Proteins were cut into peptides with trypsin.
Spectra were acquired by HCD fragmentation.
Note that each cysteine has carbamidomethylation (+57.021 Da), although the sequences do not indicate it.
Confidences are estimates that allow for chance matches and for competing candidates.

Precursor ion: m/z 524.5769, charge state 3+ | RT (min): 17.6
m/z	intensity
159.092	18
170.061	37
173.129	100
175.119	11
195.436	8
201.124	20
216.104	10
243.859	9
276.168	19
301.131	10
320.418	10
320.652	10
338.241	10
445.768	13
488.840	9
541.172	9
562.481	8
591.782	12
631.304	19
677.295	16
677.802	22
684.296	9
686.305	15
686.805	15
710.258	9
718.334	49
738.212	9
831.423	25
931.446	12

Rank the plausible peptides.
SIECNHLSPEETR
Chance of being right: 99%

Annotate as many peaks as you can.
mz,ion
173.129,a2
175.119,y1
201.124,b2
276.168,y2
631.304,y5
677.295,y11-H2O^2+
677.802,y11-H2O^2+ M+1
686.305,y11^2+
686.805,y11^2+ M+1
718.334,y6
831.423,y7

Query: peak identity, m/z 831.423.
The peak at m/z 831.423 belongs to y7, i.e. the last 7 residues (LSPEETR), charge 1+.